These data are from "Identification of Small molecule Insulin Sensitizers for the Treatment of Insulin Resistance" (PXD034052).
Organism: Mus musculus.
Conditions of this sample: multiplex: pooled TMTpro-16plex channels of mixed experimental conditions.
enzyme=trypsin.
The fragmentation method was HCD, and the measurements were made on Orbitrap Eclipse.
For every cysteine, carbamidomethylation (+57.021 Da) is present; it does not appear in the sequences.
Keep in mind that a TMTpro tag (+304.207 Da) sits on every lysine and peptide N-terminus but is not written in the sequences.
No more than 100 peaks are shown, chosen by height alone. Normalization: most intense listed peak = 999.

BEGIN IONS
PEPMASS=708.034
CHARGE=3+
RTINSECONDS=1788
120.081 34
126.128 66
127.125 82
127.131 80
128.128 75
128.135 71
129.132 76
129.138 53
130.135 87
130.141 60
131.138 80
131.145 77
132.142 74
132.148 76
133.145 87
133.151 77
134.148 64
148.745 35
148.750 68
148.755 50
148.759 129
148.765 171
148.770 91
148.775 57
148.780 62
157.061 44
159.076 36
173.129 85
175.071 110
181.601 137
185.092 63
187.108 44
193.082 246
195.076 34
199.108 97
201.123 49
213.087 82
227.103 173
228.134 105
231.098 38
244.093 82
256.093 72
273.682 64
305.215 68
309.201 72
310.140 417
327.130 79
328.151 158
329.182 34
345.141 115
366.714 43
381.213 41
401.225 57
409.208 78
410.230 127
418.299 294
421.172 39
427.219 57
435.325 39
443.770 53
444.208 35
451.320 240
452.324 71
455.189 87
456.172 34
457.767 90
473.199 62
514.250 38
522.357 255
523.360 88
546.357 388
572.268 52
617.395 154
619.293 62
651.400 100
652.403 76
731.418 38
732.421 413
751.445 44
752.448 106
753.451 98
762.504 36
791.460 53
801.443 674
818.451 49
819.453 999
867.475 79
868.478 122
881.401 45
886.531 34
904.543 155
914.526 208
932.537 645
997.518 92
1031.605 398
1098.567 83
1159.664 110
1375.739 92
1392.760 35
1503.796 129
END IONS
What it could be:
1. LQADSIVQTDQPETVSS (very strong)
Modified residues: only the fixed ones | Explained intensity: 69% | Backbone bonds with an ion: 11 of 16 | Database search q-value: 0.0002 | Precursor neutral mass: 2121.080 Da
Explained peaks:
b5 819.453
b5-18 801.443
b6 932.537
PET-18 internal 310.140
b4 732.421
b7 1031.605
b2 546.357
b1 418.299
y2 193.082
b6-18 914.526
PE internal 227.103
PET internal 328.151
a6 904.543
b3 617.395
b11 1503.796
QTD internal 345.141
b8 1159.664
y2-18 175.071
VQ internal 228.134
PE-28 internal 199.108
b10 1375.739
reporter ion 130.135
reporter ion 133.145
SI-28 internal 173.129
DQ internal 244.093
reporter ion 127.125
ET-18 internal 213.087
reporter ion 131.138
reporter ion 127.131
QTD-18 internal 327.130
reporter ion 133.151
reporter ion 131.145
reporter ion 132.148
reporter ion 129.132
reporter ion 128.128
reporter ion 132.142
reporter ion 128.135
tag ion 305.215
reporter ion 126.128
reporter ion 134.148
y6 619.293
QTDQ internal 473.199
reporter ion 130.141
PETV internal 427.219
a5 791.460
reporter ion 129.138
SI internal 201.123
VS internal 187.108
PETVS internal 514.250
ET internal 231.098
VQTD internal 444.208
VQT internal 329.182